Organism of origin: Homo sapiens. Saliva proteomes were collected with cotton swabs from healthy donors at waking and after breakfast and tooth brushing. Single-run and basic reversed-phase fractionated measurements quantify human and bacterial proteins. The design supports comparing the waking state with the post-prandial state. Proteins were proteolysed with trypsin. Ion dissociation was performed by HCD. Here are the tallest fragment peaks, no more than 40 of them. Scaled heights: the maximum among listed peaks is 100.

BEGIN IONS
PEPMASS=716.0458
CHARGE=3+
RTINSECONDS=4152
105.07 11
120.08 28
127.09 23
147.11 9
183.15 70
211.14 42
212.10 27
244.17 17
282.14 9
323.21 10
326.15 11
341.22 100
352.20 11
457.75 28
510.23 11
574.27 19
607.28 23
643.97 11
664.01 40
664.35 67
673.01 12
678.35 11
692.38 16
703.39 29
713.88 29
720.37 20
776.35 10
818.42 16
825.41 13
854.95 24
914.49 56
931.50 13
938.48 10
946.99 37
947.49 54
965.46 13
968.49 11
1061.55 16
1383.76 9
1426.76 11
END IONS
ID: (carb)-LPPSPNNPPKFPNPHQPPK (prob. 98%)
PTMs: carbamylation on the N-terminus | Chemical formula: C99H148N28O26 | Protein: Mucin-7 (MUC7, Q8TAX7) | Position in protein: 74-92 | Taxon: Homo sapiens | Precursor neutral mass: 2145.116 Da
Fragment annotation: 147.11 [y1 +K]; 244.17 [y2 +P]; 341.22 [y3 +P]; 703.39 [y6 +PHQ]; 352.20 [y6^2]; 914.49 [y8 +PN]; 457.75 [y8^2]; 1061.55 [y9 +F]; 1383.76 [y12 +PPK]; 692.38 [y12^2]; 854.95 [y15^2 +PNN]; 946.99 [y17^2 +PS]; 664.01 [y18^3 +P]; 938.48 [y17-NH3^2]; 323.21 [a3]; 212.10 [PN internal]; 282.14 [PPS internal]; 326.15 [PNN internal]; 510.23 [PSPNN internal]; 574.27 [PNPHQ internal]; 607.28 [PPSPNN internal]; 120.08 [immonium F]; 664.35 [y18^3 13C]; 947.49 [y17^2 13C]